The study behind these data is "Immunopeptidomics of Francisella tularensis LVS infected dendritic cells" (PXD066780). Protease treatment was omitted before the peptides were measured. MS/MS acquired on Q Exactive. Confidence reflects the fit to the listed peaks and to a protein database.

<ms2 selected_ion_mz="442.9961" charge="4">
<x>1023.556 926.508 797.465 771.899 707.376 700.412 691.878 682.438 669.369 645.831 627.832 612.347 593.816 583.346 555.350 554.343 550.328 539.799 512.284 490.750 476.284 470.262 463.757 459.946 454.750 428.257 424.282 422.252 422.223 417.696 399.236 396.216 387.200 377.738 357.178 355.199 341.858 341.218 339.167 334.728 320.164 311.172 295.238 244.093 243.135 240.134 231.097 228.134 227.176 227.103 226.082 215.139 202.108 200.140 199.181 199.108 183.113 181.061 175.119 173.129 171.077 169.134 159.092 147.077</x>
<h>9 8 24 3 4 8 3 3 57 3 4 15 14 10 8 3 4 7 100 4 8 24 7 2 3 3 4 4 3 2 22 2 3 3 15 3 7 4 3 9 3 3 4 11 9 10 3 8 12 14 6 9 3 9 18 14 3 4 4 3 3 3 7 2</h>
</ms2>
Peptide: ILENIYPEKGPKRPD - 99%
Modifications: none
Molecular formula: C80H129N21O24
Calculated mass: 1767.9519 Da
From protein: Transmembrane protein 69 (Tmem69, Q3KQJ0)
Residues: 231-245
Taxon: Mus musculus
Precursor neutral mass: 1767.955 Da
Fragment ions: 231.10 y2; 387.20 y3; 612.35 y5; 669.37 y6; 797.47 y7; 399.24 y7++; 926.51 y8; 463.76 y8++; 1023.56 y9; 512.28 y9++; 341.86 y9+++; 593.82 y10++; 396.22 y10+++; 707.38 y12++; 771.90 y13++; 227.18 b2; 470.26 b4; 583.35 b5; 454.75 y8-H2O++; 199.18 a2; 555.35 a5; 199.11 PE-CO internal; 200.14 NI-CO internal; 215.14 LE-CO internal; 226.08 EN-H2O internal; 227.10 PE internal; 228.13 NI internal; 243.14 LE internal; 244.09 EN internal; 339.17 LEN-H2O internal; 355.20 PEK internal; 357.18 LEN internal